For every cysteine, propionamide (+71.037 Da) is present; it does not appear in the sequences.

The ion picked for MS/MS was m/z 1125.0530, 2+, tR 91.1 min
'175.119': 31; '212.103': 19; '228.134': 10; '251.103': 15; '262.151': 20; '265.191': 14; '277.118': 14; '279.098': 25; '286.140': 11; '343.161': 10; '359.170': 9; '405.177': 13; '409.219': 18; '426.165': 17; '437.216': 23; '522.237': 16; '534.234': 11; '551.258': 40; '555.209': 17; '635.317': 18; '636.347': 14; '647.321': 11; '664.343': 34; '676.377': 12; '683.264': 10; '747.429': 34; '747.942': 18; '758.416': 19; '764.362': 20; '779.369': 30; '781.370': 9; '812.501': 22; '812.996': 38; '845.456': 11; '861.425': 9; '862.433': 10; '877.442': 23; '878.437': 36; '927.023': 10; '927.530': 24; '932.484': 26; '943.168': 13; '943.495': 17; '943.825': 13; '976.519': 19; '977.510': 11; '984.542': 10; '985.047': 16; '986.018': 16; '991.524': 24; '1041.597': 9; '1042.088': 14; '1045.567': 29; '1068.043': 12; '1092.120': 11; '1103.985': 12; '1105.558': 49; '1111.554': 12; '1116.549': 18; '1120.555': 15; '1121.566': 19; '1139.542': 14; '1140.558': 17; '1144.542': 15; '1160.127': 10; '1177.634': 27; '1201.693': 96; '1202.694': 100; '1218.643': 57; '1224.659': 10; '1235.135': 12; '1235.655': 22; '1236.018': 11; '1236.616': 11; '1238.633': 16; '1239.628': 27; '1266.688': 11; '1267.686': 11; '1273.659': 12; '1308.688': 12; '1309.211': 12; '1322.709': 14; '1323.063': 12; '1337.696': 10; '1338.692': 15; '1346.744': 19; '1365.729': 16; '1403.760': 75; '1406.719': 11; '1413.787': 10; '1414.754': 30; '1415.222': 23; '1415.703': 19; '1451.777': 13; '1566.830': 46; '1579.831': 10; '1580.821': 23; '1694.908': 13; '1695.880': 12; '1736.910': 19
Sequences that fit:
1) DYFEQYGKIEVIEIMTDR (confidence 99%)
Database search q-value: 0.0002 | Neutral mass: 2248.091 Da
Fragment assignments: 1403.760: y12+; 1218.643: y10+; 1105.558: y9+; 1566.830: y13+; 175.119: y1+; 279.098: b2+; 877.442: y7+; 764.362: y6+; 976.519: y8+; 1346.744: y11+; 1116.549: p-NH3++; 635.317: y5+; 555.209: b4+; 426.165: b3+; 522.237: y4+; 251.103: a2+; 1144.542: b9+; 1694.908: y14+; 405.177: internal FEQ; 683.264: b5+

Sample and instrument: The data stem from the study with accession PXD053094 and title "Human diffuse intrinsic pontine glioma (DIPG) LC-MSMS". Material from Homo sapiens was analysed. Sample details: material: anti-Flag immunoprecipitate from whole-cell lysate; extract: Flag affinity pull-down, SDS-PAGE gel bands. Digest: trypsin. Acquired on Q Exactive HF with HCD.